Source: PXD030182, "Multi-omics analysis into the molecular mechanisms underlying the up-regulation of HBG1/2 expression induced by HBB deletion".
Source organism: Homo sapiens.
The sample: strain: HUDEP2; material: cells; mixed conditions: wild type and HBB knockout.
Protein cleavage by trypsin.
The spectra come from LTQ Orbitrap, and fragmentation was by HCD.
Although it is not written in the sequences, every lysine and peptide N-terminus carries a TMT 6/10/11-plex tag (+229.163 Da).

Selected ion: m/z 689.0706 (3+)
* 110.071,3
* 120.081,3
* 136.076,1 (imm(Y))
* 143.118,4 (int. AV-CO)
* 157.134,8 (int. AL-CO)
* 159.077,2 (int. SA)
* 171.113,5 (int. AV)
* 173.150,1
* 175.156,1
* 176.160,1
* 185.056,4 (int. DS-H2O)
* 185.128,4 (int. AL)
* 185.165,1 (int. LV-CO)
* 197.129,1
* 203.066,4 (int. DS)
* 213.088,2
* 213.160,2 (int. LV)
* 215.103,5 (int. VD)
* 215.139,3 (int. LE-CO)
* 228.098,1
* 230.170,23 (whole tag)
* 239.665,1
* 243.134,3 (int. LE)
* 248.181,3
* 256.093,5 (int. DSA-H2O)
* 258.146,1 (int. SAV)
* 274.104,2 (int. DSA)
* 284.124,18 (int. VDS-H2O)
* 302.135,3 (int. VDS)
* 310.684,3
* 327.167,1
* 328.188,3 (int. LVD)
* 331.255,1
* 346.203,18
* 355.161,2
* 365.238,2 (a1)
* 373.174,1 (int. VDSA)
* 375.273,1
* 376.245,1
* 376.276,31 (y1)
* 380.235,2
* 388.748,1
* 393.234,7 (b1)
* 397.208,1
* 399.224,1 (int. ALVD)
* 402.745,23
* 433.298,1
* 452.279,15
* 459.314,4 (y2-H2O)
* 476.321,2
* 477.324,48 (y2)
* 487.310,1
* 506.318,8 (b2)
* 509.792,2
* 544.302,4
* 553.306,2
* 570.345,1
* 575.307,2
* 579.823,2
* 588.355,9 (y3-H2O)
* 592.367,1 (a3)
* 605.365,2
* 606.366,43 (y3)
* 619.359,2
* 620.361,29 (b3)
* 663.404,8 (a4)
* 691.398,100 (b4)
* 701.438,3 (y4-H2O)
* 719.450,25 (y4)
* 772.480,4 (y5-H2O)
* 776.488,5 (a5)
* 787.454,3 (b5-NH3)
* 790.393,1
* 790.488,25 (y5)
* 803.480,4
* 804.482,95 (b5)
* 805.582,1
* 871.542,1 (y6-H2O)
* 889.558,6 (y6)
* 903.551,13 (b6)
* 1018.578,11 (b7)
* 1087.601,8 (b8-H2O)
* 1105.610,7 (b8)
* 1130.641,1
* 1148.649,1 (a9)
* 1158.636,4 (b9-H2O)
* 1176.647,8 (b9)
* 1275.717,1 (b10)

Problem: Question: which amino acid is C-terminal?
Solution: K, that is, lysine.

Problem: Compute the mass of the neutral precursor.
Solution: 2064.190 Da, obtained as 3 × (m/z − 1.00728).

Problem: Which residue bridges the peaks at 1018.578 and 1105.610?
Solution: With a residue mass of 87.032, serine (S) matches the gap of 87.032.

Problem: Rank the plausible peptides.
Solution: YLNALVDSAVALETK (99%)

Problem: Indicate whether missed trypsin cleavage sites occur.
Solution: No missed sites.

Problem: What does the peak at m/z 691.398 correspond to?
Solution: Assignment for m/z 691.398: b4, i.e. the first 4 residues (YLNA), charge 1+.

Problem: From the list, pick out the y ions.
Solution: y1, y2, y3, y4, y5 and y6.